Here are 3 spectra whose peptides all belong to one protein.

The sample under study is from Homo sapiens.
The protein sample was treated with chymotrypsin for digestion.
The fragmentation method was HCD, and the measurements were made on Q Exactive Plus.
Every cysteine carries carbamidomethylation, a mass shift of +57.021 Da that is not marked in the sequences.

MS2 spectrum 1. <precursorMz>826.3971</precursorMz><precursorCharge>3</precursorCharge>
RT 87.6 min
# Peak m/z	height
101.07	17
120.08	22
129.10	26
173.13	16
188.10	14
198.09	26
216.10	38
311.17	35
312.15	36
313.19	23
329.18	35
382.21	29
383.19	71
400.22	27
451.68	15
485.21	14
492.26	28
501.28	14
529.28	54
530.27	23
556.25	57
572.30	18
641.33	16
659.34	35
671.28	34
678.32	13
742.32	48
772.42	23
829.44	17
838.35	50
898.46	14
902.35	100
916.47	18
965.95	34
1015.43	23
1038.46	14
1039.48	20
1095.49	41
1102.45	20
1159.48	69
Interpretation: QSIAFPSKTSASIGSLCADARM[+15.9949]Y
Conf.: very high, 99%
Explained peaks:
| m/z | ion |
|---|---|
| 101.07 | a1 |
| 120.08 | immonium F |
| 188.10 | a2 |
| 198.09 | b2-18 |
| 216.10 | b2 |
| 311.17 | b3-18 |
| 312.15 | b3-17 |
| 313.19 | int. PSK |
| 329.18 | b3 |
| 382.21 | b4-18 |
| 383.19 | b4-17 |
| 400.22 | b4 |
| 451.68 | y7(2+) |
| 485.21 | y3 |
| 492.26 | y4-64 |
| 529.28 | b5-18 |
| 556.25 | y4 |
| 572.30 | int. PSKTSA |
| 671.28 | y5 |
| 678.32 | y6-64 |
| 742.32 | y6 |
| 838.35 | y7-64 |
| 902.35 | y7 |
| 965.95 | y18(2+) |
| 1015.43 | y8 |
| 1038.46 | y9-64 |
| 1039.48 | y19(2+) |
| 1095.49 | y10-64 |
| 1102.45 | y9 |
| 1159.48 | y10 |

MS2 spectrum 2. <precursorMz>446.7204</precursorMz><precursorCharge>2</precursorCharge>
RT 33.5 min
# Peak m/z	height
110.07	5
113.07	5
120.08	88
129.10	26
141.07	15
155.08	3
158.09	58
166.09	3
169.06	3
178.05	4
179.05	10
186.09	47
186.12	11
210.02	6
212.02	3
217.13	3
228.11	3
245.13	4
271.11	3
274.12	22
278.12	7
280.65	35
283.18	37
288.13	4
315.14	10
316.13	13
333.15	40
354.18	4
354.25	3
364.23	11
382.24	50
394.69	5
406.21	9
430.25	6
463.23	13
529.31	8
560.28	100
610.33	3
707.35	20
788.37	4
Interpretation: NAFPGKVC
Conf.: very high, 99%
Explained peaks:
| m/z | ion |
|---|---|
| 120.08 | immonium F |
| 155.08 | int. PG |
| 158.09 | a2 |
| 169.06 | b2-17 |
| 179.05 | y1 |
| 186.09 | b2 |
| 186.12 | int. GK |
| 217.13 | int. FP-28 |
| 245.13 | int. FP |
| 278.12 | y2 |
| 280.65 | y5(2+) |
| 283.18 | int. PGK |
| 315.14 | b3-18 |
| 316.13 | b3-17 |
| 333.15 | b3 |
| 354.18 | y6(2+) |
| 382.24 | int. PGKV |
| 406.21 | y3 |
| 430.25 | int. FPGK |
| 463.23 | y4 |
| 560.28 | y5 |
| 707.35 | y6 |

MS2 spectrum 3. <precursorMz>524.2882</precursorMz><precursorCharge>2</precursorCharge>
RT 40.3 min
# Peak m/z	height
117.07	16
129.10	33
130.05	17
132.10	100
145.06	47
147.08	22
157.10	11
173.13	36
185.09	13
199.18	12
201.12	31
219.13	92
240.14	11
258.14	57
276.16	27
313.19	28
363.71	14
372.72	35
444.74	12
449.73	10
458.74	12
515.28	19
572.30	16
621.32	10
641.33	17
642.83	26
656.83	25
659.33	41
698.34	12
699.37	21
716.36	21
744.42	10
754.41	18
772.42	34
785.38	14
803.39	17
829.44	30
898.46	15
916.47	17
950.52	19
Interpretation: PSKTSASIGSL
Conf.: very high, 99%
Explained peaks:
| m/z | ion |
|---|---|
| 117.07 | int. GS-28 |
| 132.10 | y1 |
| 145.06 | int. GS |
| 157.10 | a2 |
| 185.09 | b2 |
| 201.12 | y2-18 |
| 219.13 | y2 |
| 258.14 | y3-18 |
| 276.16 | y3 |
| 313.19 | b3 |
| 449.73 | b10-18(2+) |
| 458.74 | b10(2+) |
| 515.28 | prec-18(2+) |
| 572.30 | b6 |
| 641.33 | b7-18 |
| 659.33 | b7 |
| 744.42 | a8 |
| 754.41 | b8-18 |
| 772.42 | b8 |
| 829.44 | b9 |
| 898.46 | b10-18 |
| 916.47 | b10 |
| 950.52 | y10 |

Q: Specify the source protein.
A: Myelin proteolipid protein (PLP1, P60201).

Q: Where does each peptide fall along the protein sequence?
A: QSIAFPSKTSASIGSLCADARMY (185-207), PSKTSASIGSL (190-200), NAFPGKVC (213-220).

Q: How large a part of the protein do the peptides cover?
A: 11% of the sequence (31 out of 277 residues).